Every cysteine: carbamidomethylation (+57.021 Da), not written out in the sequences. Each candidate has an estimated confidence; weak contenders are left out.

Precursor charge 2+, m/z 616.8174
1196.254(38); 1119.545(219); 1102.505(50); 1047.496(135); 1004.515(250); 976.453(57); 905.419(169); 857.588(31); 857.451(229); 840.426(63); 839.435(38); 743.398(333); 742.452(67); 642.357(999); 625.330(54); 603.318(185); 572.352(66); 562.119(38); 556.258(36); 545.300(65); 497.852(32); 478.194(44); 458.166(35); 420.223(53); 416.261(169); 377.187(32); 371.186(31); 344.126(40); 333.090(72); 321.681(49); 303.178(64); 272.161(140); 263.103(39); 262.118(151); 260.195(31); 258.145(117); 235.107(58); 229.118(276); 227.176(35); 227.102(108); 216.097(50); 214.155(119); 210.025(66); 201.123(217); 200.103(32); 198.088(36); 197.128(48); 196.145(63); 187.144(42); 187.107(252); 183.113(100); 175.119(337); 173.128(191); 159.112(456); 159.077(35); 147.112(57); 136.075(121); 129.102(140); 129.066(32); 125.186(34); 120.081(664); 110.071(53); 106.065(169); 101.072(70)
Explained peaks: 175.119 y1, 303.178 y2, 416.261 y3, 545.300 y4, 642.357 y5, 321.681 y5^2+, 743.398 y6, 857.451 y7, 1004.515 y8, 1119.545 y9, 229.118 b2, 625.330 y5-NH3, 839.435 y7-H2O, 840.426 y7-NH3, 420.223 y7-H2O^2+, 1102.505 y9-NH3, 201.123 a2, 198.088 internal NT-H2O, 216.097 internal NT, 227.102 internal PE, 235.107 internal DF-CO, 262.118 internal FN, 263.103 internal DF, 478.194 internal DFNT, 101.072 imm(Q), 120.081 imm(F)
Peptide call: IDFNTPELQR
Confidence: very high
PTMs: none | Calculated monoisotopic mass: 1231.6197 Da | Share of listed intensity explained: 58% | Bond coverage: 9 of 9 | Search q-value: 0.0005 | Measured neutral mass: 1231.620 Da

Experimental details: Proteolytic enzyme: trypsin. The measurements were made on Q Exactive.